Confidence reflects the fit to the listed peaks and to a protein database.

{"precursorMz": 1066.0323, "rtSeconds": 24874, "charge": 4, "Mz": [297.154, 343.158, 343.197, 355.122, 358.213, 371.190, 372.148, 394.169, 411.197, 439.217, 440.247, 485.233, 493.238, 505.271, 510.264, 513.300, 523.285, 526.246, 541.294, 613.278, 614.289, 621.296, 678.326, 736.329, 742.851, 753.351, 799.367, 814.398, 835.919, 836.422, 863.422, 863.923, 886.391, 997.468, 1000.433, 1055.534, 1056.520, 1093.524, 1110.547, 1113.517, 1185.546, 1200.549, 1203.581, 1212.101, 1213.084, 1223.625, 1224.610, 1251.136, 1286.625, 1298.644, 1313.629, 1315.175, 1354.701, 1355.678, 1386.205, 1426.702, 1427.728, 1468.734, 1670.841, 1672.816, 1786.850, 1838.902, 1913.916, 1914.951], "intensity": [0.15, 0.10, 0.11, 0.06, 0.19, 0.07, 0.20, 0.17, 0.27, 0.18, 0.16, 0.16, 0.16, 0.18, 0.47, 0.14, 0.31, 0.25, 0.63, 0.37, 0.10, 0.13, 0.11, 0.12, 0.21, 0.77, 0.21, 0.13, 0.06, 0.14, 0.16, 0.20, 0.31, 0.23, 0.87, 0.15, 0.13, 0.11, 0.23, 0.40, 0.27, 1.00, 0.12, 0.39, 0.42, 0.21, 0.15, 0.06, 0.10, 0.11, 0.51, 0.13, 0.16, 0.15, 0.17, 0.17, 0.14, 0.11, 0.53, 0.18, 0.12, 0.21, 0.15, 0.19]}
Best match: AGLPTTPSQTTWLNQELPAGANVGADPFLLSINSWSSYEK
Confidence: 90%
Could also be: none in contention
Mods: none; Molecular formula: C192H290N48O62; Mass error: -0.3 ppm; Backbone bonds with an ion: 18 of 39; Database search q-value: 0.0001; From protein: Xaa-Pro aminopeptidase 1 (TRIADDRAFT_64367, B3SBN7); Position in protein: 123-162; Order not shown by the fragments: A1-T5, P7-T11, W12-L13, Q15-L17, P18-V23, G24-D26, P27-F28, Y38-K40
Interpreted peaks:
297.154,internal PAGA
343.158,internal VGAD
358.213,internal PFL
371.190,internal QEL
372.148,internal NQE
411.197,internal PAGAN
439.217,y_3
440.247,b_5
485.233,internal LNQE
510.264,internal PAGANV
513.300,a_6
523.285,b_6-H2O
526.246,y_4
541.294,b_6
613.278,y_5
799.367,y_6
835.919,y_14 2+
836.422,b_9-NH3
886.391,y_7
1000.433,y_8
1055.534,b_11
1113.517,y_9
1200.549,y_10
1203.581,y_23-NH3 2+
1212.101,y_23 2+
1313.629,y_11
1354.701,b_13
1426.702,y_12
1468.734,b_14
1670.841,y_14
1838.902,b_17
1913.916,y_17

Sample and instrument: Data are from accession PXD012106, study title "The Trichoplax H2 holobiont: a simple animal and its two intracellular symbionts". In terms of species, the sample is from Trichoplax sp. H2. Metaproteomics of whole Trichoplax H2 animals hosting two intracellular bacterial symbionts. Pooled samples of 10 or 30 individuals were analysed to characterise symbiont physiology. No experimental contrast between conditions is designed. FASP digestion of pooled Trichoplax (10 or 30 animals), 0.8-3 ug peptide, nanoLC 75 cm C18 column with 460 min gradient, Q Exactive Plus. Sample conditions: material: whole animals. Protease: trypsin. The data were collected using HCD fragmentation.